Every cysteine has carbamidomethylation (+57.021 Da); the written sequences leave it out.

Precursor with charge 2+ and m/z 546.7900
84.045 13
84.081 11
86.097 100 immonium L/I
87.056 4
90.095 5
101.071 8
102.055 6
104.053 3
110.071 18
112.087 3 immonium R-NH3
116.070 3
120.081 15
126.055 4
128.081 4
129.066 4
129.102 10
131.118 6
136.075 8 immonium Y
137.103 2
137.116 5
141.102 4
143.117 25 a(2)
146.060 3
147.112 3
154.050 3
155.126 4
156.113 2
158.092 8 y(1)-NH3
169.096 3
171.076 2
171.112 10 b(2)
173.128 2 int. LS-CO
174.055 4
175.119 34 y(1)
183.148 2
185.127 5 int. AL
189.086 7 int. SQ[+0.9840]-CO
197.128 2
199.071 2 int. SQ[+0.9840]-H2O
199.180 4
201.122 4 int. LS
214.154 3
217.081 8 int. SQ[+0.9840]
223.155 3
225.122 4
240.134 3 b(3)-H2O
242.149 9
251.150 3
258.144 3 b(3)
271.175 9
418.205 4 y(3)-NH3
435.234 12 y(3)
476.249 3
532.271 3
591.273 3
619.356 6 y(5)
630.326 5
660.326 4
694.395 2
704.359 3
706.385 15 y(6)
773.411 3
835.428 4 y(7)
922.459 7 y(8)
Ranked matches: {"GLSQ[+0.9840]SALPYR": "99%"}
PTMs: deamidation on Q4 | Elemental formula: C48H77N13O16 | Monoisotopic mass: 1091.5611 Da | Mass error: +4.0 ppm | Bonds covered: 6 of 9 | Source protein: Small ribosomal subunit protein uS15 (RPS13, P62277) | Residues: 10-19 | Measured neutral mass: 1091.565 Da | Residues whose order the peaks leave open: G1-L2, A6-L7, P8-Y9

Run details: Species of origin: Homo sapiens. Conditions of this sample: material: eutopic endometrial stromal cells; clinical group: control (no endometriosis); method: SILAC spike-in standard, Q Exactive LC-MS/MS. Peptides were produced with trypsin as the protease. Fragmentation technique: HCD.